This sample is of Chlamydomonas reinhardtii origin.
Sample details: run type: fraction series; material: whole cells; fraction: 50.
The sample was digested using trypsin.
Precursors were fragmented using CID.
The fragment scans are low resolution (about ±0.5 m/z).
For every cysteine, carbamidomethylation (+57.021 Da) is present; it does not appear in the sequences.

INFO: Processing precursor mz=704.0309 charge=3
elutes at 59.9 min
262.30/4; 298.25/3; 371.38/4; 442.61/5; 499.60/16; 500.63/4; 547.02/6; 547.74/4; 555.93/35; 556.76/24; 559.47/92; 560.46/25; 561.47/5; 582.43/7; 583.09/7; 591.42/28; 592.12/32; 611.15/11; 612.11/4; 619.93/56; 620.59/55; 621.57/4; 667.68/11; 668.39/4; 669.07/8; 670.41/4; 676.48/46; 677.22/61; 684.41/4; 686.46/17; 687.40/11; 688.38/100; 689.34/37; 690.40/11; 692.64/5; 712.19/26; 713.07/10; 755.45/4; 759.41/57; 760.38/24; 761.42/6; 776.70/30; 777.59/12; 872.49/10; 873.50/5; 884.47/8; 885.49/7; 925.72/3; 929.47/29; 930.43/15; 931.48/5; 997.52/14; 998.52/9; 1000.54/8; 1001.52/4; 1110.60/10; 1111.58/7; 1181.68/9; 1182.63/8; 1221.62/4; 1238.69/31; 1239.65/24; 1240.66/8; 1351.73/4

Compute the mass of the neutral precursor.
2109.071 Da, where the mass equals 3 times (m/z − 1.00728).

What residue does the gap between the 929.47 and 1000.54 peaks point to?
Gap: 71.07 | Match: alanine (A) | Residue mass: 71.04

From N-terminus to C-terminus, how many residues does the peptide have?
22 residues long.

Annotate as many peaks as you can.
y2 at 262.30; b11^2 at 499.60; b12-H2O^2 at 547.02; b12^2 at 555.93; y5 at 559.47; y5+i at 560.46; b13-H2O^2 at 582.43; b13^2 at 591.42; b14-H2O^2 at 611.15; b14^2 at 619.93; b15-H2O^2 at 667.68; y6-H2O at 670.41; b15^2 at 676.48; b8 at 684.41; y6 at 688.38; y6+i at 689.34; b16^2 at 712.19; b9 at 755.45; y7 at 759.41; y7+i at 760.38; b17^2 at 776.70; y8 at 872.49; y8+i at 873.50; b10 at 884.47; y9 at 929.47; y9+i at 930.43; b11 at 997.52; b11+i at 998.52; y10 at 1000.54; y10+i at 1001.52; b12 at 1110.60; b12+i at 1111.58; b13 at 1181.68; b13+i at 1182.63; b14-NH3 at 1221.62; b14 at 1238.69; b14+i at 1239.65; b15 at 1351.73

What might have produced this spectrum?
QEGAAGGLAELLAGLAEPAESR [very high, 99%]

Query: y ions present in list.
y2, y5, y6, y7, y8, y9 and y10.

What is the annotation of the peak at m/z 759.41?
m/z 759.41 is due to y7, that is, the last 7 residues (AEPAESR), charge 1+.

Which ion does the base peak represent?
The identity of the m/z 688.38 peak is y6: the last 6 residues (EPAESR), charge 1+.